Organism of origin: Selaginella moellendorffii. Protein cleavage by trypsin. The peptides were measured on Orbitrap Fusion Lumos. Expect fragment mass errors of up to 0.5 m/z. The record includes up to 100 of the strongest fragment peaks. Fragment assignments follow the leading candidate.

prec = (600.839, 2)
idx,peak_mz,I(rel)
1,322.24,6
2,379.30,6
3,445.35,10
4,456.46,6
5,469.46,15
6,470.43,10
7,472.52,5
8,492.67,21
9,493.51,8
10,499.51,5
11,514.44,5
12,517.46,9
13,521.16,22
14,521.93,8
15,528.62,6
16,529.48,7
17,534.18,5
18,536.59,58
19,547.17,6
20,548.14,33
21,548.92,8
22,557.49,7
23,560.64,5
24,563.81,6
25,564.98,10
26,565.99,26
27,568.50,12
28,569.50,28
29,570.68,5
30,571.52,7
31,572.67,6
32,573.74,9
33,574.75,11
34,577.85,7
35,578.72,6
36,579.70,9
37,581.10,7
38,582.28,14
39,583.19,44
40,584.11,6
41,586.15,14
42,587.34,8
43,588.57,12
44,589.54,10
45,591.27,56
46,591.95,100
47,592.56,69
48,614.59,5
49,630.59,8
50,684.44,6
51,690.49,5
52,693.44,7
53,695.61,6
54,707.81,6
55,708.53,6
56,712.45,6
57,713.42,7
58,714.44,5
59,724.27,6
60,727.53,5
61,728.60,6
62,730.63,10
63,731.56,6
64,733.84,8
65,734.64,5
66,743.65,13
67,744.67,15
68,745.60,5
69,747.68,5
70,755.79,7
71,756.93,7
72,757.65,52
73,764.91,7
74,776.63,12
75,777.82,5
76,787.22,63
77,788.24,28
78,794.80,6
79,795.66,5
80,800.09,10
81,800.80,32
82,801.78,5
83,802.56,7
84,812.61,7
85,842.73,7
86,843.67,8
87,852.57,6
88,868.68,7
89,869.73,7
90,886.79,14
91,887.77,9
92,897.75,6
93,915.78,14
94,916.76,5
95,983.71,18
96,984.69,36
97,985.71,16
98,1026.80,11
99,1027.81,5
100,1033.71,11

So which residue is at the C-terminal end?
R (arginine).

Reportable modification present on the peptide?
No modification to report.

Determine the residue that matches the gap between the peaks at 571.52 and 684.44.
The gap amounts to 112.92; the matching residue is leucine or isoleucine (L/I) at residue mass 113.08.

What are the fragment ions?
* 517.46 = y5
* 630.59 = y6 +L
* 743.65 = y7 +I
* 800.80 = y8 +G
* 915.78 = y9 +D
* 536.59 = y10²⁺ +R
* 571.52 = b5
* 684.44 = b6 +L
* 842.73 = b8 +AS
* 1026.80 = b10 +LA
* 499.51 = y5-H2O
* 897.75 = y9-H2O
* 591.95 = precursor-H2O²⁺
* 801.78 = y8 M+1
* 916.76 = y9 M+1
* 1027.81 = b10 M+1

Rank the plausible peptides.
- ERDGILASLAR, 0.85

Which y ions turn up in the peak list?
y5, y6, y7, y8, y9 and y10.